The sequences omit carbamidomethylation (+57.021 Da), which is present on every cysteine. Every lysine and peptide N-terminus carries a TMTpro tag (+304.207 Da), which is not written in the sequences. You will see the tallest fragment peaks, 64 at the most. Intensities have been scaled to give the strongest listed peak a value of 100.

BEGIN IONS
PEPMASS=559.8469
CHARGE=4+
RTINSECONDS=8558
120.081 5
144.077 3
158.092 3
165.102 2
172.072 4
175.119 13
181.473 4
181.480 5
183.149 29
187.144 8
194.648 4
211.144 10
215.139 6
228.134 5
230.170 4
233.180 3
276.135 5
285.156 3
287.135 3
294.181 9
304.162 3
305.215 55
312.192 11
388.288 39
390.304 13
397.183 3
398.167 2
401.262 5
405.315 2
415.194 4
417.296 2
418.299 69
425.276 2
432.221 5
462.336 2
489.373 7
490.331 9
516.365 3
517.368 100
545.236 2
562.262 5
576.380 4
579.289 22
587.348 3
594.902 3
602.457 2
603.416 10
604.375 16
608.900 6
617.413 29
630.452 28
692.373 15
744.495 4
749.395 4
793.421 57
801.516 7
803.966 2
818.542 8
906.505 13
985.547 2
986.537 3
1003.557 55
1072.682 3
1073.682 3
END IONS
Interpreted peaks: 175.119 is y1 +R, 304.162 is y2 +E, 432.221 is y3 +Q, 579.289 is y4 +F, 692.373 is y5 +I, 793.421 is y6 +T, 906.505 is y7 +I, 1003.557 is y8 +P, 803.966 is y11^2 +NGK, 418.299 is b1 +L, 517.368 is b2 +V, 630.452 is b3 +I, 744.495 is b4 +N, 801.516 is b5 +G, 617.413 is b6^2 +K, 158.092 is y1-NH3, 287.135 is y2-NH3, 415.194 is y3-NH3, 562.262 is y4-NH3, 985.547 is y8-H2O, 986.537 is y8-NH3, 608.900 is b6-NH3^2, 390.304 is a1, 489.373 is a2, 602.457 is a3, 144.077 is internal NG-CO, 172.072 is internal NG, 183.149 is internal PI-CO, 187.144 is internal IT-CO, 211.144 is internal PI, 215.139 is internal IT, 228.134 is internal IN, 276.135 is internal FQ, 285.156 is internal ING, 294.181 is internal PIT-H2O, 312.192 is internal PIT, 425.276 is internal PITI, 462.336 is internal GK-CO, 490.331 is internal GK, 604.375 is internal NGK, 120.081 is imm(F), 305.215 is intact tag
Suggested sequence: LVINGKPITIFQER
Reliability: almost certain, 99%
Mods: only the fixed ones | Elemental formula: C91[13C]14H176N22[15N]4O26 | Calculated monoisotopic mass: 2235.3600 Da | Error: -0.7 ppm | Matched intensity: 84% | Backbone bonds with an ion: 13 of 13 | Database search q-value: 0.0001 | Observed mass: 2235.358 Da | Order not fixed by the main ion series: none

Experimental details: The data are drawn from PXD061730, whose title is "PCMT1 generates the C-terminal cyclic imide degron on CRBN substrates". The study's record names Homo sapiens and Mus musculus. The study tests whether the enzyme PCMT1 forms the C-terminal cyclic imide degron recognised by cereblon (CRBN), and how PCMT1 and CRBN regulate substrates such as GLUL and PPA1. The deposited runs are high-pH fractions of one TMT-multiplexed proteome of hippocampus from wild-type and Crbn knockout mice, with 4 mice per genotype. The sample: run type: fraction series; material: hippocampus; tmt channels: wild type and Crbn knockout mice (4 each); fraction: 14. Proteolysis was carried out with trypsin. Instrument: Orbitrap Eclipse; fragmentation: HCD.